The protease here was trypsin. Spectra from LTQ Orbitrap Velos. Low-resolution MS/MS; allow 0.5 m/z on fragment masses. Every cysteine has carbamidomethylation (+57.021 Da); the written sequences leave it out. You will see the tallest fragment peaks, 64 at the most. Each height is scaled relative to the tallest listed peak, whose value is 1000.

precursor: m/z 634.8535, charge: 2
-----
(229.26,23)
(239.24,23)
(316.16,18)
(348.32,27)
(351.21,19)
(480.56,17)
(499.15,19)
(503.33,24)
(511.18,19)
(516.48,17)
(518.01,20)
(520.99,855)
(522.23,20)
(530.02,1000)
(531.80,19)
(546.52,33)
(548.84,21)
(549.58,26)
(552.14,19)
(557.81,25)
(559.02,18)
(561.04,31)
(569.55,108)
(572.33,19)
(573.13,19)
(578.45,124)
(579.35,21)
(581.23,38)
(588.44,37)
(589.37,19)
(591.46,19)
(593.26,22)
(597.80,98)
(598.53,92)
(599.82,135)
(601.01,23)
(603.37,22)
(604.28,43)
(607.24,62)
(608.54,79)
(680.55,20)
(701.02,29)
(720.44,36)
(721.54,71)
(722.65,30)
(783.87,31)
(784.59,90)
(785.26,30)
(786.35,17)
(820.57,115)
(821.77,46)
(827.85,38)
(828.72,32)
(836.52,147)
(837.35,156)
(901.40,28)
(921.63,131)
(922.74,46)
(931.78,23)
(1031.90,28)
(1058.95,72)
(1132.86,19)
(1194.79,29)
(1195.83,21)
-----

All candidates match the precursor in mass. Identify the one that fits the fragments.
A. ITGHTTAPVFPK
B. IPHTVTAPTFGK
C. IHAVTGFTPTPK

Answer: B (IPHTVTAPTFGK).

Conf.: high, 98%
Marked peaks: {"348.32": "b3+", "520.99": "y10-H2O++", "530.02": "y10++", "569.55": "y11-H2O++", "578.45": "y11++", "603.37": "y6-NH3+", "720.44": "b7+", "721.54": "y7+", "722.65": "y7+ 13C", "820.57": "y8+", "921.63": "y9+", "922.74": "y9+ 13C"}